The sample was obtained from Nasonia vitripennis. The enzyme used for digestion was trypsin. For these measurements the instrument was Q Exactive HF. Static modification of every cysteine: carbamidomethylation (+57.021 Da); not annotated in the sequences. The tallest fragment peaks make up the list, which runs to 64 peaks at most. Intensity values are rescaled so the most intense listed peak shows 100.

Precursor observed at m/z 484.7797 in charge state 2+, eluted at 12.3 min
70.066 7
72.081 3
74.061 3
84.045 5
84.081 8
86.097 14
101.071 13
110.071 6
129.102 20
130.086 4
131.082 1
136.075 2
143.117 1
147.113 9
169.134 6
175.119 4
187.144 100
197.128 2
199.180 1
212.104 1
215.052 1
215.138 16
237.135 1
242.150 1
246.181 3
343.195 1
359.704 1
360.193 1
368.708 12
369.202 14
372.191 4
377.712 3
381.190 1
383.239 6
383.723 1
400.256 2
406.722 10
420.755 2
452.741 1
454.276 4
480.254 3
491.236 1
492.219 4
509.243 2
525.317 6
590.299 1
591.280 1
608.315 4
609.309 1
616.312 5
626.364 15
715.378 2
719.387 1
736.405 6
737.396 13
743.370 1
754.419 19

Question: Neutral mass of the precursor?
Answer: From (m/z − 1.00728) × 2 we get 967.545 Da.

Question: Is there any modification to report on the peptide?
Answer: No, none.

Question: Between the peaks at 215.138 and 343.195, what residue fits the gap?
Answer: A difference of 128.057 is observed; it matches glutamine (Q), residue mass 128.059.

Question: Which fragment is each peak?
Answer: 147.11 [y1 +K]; 246.18 [y2 +V]; 383.24 [y3 +H]; 454.28 [y4 +A]; 525.32 [y5 +A]; 626.36 [y6 +T]; 754.42 [y7 +Q]; 377.71 [y7^2+]; 215.14 [b2 +TI]; 343.20 [b3 +Q]; 129.10 [y1-18]; 130.09 [y1-17]; 736.41 [y7-18]; 737.40 [y7-17]; 368.71 [y7-18^2+]; 369.20 [y7-17^2+]; 197.13 [b2-18]; 74.06 [a1]; 187.14 [a2]; 237.14 [HV internal]; 242.15 [IQ internal]; 381.19 [TAAH internal]; 72.08 [imm. V]; 84.05 [imm. Q-17]; 84.08 [imm. K-17]; 86.10 [imm. L/I]; 101.07 [imm. Q]; 110.07 [imm. H]

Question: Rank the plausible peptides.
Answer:
- TIQTAAHVK [99%]

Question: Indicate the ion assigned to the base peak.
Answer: That peak, m/z 187.144, is a2: the first 2 residues (TI), charge 1+, minus CO.

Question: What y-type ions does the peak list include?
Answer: y1, y2, y3, y4, y5, y6 and y7.

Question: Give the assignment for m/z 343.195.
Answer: m/z 343.195: b3, the first 3 residues (TIQ), charge 1+.

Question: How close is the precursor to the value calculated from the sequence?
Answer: -0.2 ppm, based on a calculated m/z of 484.7798.